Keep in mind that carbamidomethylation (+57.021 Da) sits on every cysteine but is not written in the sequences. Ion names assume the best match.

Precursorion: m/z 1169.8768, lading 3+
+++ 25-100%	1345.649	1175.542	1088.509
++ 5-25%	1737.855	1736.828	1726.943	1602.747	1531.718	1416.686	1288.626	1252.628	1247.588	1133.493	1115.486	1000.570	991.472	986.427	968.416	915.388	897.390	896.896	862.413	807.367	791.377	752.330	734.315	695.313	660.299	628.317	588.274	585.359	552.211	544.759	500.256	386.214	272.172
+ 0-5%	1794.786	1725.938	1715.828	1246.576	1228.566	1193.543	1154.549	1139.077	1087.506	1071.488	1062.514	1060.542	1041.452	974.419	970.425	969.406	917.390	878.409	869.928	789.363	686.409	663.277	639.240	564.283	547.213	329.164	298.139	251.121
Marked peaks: {"y2": 272.172, "y3": 386.214, "y4": 500.256, "y5": 628.317, "y6": 791.377, "y7": 862.413, "y9": 1088.509, "y9 2+": 544.759, "y10": 1175.542, "y10 2+": 588.274, "y11": 1288.626, "y12": 1345.649, "y13": 1416.686, "y14": 1531.718, "y15": 1602.747, "y16": 1715.828, "b5": 552.211, "b6": 639.240, "b7": 752.330, "b8": 915.388, "b9": 986.427, "b10": 1133.493, "b11": 1246.576, "y9-NH3": 1071.488, "b7-H2O": 734.315, "b9-H2O": 968.416, "b10-H2O": 1115.486, "b11-H2O": 1228.566, "a2": 251.121, "internal PEA": 298.139, "b11 isotope": 1247.588}
Peptide call: FMSDASIYAFLSMEQAIADAGLSPEAYQNNPR
Confidence: secure
Matched intensity: 73%
Backbone bonds with an ion: 21 of 31
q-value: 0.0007
Observed mass: 3506.609 Da

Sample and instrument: Taxon: Escherichia coli. Recorded for this sample: material: cells; extract: insoluble protein aggregates (detergent-washed pellet). Proteins were subjected to digestion with trypsin. Recorded on Q Exactive HF.